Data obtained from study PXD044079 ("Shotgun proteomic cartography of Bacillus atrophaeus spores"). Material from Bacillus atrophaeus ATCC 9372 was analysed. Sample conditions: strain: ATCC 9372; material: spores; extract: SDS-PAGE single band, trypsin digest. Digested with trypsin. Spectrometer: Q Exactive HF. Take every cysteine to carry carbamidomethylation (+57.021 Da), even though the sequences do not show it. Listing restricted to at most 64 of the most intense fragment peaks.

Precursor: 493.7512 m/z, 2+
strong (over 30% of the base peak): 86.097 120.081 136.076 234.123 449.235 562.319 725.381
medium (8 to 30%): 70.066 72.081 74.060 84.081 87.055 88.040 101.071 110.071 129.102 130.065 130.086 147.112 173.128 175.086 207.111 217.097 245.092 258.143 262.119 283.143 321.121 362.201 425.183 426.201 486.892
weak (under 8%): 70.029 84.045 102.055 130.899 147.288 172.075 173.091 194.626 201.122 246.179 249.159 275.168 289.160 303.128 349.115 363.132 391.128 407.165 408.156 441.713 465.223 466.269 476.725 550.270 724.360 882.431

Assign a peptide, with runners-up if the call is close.
1) NFYISSQK (confident)

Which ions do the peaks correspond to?
234.12 is a2, 120.08 is imm F, 725.38 is y6, 449.24 is y4, 562.32 is y5, 86.10 is imm L/I, 136.08 is imm Y, 129.10 is y1-H2O, 262.12 is b2, 84.08 is imm K-NH3, 425.18 is b3, 147.11 is y1, 362.20 is y3, 130.09 is y1-NH3, 101.07 is imm Q, 173.13 is int. IS-CO, 87.06 is a1, 258.14 is y2-NH3, 245.09 is b2-NH3, 84.05 is imm Q-NH3, 407.17 is b3-H2O, 408.16 is b3-NH3, 275.17 is y2, 201.12 is int. IS, 303.13 is int. SSQ

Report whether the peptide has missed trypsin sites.
None were missed.

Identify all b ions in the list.
b2 and b3.

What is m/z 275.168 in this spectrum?
That peak, m/z 275.168, is y2: the last 2 residues (QK), charge 1+.